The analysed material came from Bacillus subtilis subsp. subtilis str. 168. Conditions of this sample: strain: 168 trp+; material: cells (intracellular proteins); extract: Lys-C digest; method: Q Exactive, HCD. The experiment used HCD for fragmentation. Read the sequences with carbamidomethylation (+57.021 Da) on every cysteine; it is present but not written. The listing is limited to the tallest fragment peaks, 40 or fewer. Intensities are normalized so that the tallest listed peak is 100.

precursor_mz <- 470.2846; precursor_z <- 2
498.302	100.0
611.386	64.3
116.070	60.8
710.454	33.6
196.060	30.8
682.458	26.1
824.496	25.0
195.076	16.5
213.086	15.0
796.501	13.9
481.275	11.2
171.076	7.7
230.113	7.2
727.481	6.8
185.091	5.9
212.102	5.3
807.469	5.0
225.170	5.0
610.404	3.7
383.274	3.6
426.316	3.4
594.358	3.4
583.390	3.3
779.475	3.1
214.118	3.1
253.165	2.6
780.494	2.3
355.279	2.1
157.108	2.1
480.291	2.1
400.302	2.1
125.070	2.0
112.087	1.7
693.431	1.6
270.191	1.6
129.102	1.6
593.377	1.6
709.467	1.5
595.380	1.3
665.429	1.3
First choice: RLIDIVNP
Certainty: near certain
Other candidates: none close
PTMs: none; Elemental formula: C42H74N12O12; Precursor error: -0.3 ppm; Share of listed intensity explained: 80%; Backbone bonds with an ion: 6 of 7; Source protein: Small ribosomal subunit protein uS10 (rpsJ, P21471); Residues: 72-79; Neutral mass: 938.555 Da; Peptide ends: one end was not made by the enzyme; Order not fixed by the main ion series: R1-L2
Ion assignments: 112.087 (immonium R-NH3), 116.070 (y(1)), 212.102 (y(2)-H2O), 213.086 (y(2)-NH3), 214.118 (int. VN), 230.113 (y(2)), 253.165 (b(2)-NH3), 270.191 (b(2)), 355.279 (a(3)), 383.274 (b(3)), 480.291 (b(4)-H2O), 481.275 (b(4)-NH3), 498.302 (b(4)), 583.390 (a(5)), 593.377 (b(5)-H2O), 594.358 (b(5)-NH3), 611.386 (b(5)), 682.458 (a(6)), 693.431 (b(6)-NH3), 710.454 (b(6)), 796.501 (a(7)), 807.469 (b(7)-NH3), 824.496 (b(7))